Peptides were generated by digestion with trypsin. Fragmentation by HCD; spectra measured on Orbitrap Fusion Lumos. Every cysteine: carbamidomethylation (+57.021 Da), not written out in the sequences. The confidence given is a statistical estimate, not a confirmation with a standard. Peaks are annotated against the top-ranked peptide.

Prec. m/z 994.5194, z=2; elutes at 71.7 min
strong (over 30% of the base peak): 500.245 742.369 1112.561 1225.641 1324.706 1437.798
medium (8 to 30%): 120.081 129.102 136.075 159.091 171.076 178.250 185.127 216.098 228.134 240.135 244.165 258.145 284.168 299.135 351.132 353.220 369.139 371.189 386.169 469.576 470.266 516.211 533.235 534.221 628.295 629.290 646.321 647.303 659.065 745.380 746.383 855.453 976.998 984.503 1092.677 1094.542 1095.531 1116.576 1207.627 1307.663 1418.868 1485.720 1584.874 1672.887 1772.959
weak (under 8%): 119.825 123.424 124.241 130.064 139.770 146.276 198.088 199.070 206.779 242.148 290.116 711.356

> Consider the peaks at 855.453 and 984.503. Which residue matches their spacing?
The difference is 129.050, which corresponds to glutamate (E), residue mass 129.043.

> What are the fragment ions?
y10 1225.641
y11 1324.706
y4 500.245
y9 1112.561
y12 1437.798
y6 742.369
y8 984.503
y5 629.290
b5-NH3 534.221
y7 855.453
b6-H2O 646.321
y9-NH3 1095.531
b6-NH3 647.303
b7-NH3 746.383
b5-H2O 533.235
imm F 120.081
b2 216.098
y13 1584.874
b10-NH3 1116.576
b3-H2O 299.135
y15 1772.959
b7-H2O 745.380
y11-NH3 1307.663
y2 284.168
y10-H2O 1207.627
y9-H2O 1094.542
b4-H2O 386.169
b2-H2O 198.088
int LQ 242.148
b2-NH3 199.070

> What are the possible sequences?
- QSTSFLVLQEILESEEK[Label:13C(6)15N(2)]	almost certain

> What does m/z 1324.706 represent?
The signal at m/z 1324.706 is annotated y11: the last 11 residues (VLQEILESEEK), charge 1+.

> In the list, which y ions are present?
y2, y4, y5, y6, y7, y8, y9, y10, y11, y12, y13 and y15.

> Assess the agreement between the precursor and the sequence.
The theoretical m/z is 994.5193, which gives an error of +0.1 ppm.